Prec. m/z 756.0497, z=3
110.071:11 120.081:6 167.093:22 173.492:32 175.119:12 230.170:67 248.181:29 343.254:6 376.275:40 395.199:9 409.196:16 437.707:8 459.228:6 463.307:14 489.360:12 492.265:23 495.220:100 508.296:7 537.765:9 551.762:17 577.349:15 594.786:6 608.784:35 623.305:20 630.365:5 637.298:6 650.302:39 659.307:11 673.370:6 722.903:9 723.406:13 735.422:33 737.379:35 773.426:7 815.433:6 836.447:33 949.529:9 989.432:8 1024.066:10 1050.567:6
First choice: [TMT6plex]-FDMH[Carbamidomethyl]GDINTIVC[Carbamidomethyl]NSK[TMT6plex]
Confidence: 0.90
PTMs: a TMT 6/10/11-plex tag on the N-terminus, carbamidomethylation on H4, carbamidomethylation on C12 and a TMT 6/10/11-plex tag on K15; Formula: C91[13C]8H158N24[15N]2O30S2; Theoretical neutral mass: 2265.1288 Da; Matched intensity: 67%; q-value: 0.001
Explained peaks: y1 = 376.28; y2 = 463.31; y3 = 577.35; y4 = 737.38; y5 = 836.45; y6 = 949.53; b2 = 492.27; b3 = 623.31; b4++ = 409.20; b5++ = 437.71; b6 = 989.43; b6++ = 495.22; b7++ = 551.76; b8++ = 608.78; b9++ = 659.31; b9-H2O++ = 650.30; Imm-H = 110.07; Imm-F = 120.08; intact tag = 230.17

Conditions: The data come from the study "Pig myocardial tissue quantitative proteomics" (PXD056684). Organism: Sus scrofa domesticus. Recorded for this sample: strain: Large White; material: myocardial tissue. Cleavage enzyme: trypsin. Recorded with HCD fragmentation (instrument: Orbitrap Fusion).